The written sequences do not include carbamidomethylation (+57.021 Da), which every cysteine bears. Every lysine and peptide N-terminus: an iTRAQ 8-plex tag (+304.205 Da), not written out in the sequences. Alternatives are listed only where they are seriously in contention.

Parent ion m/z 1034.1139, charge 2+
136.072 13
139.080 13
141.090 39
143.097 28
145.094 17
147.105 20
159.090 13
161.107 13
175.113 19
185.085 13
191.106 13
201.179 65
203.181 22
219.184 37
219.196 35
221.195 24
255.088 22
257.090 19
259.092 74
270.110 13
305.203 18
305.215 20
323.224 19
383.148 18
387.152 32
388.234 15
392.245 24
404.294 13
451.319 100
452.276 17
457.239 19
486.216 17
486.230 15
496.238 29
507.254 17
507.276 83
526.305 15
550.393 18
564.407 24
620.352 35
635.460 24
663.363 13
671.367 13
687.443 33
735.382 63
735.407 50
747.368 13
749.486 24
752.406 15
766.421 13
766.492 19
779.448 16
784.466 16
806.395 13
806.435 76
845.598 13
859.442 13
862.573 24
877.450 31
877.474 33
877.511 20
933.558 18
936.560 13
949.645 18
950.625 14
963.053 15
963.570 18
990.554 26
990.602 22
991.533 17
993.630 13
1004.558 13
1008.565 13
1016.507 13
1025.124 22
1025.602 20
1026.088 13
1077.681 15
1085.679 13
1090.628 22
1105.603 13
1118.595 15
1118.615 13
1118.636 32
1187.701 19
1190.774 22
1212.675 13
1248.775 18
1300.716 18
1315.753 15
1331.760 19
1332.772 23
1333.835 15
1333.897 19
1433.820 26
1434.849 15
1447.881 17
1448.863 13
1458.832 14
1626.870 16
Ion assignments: 305.215 -> tag ion, 392.245 -> b1, 451.319 -> y1, 507.276 -> b2, 564.407 -> y2, 620.352 -> b3, 735.382 -> b4, 749.486 -> y4, 806.435 -> b5, 859.442 -> b6-H2O, 862.573 -> y5, 877.450 -> b6, 990.554 -> b7, 1025.602 -> parent-NH3²⁺, 1118.595 -> b8, 1300.716 -> b10-H2O
Candidate peptides:
#1 SDIDAALQSLNALK (prob. 99%)
Modified residues: only the fixed ones | Mass error: +14.5 ppm | Intensity explained: 26% | Bond coverage: 12 of 13 | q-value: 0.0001 | Precursor neutral mass: 2066.213 Da | Order taken from the database: N11-A12

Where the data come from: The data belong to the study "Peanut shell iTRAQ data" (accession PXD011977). Sample origin: Arachis hypogaea. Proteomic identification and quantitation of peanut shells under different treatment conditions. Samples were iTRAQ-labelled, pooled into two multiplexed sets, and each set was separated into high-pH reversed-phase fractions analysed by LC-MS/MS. Sample details: run type: fraction series; material: shell; extract: high-pH reversed-phase peptide fraction; itraq channels: mixed treatment conditions. Peptides were produced with trypsin as the protease. The experiment used TripleTOF 5600 as its mass spectrometer.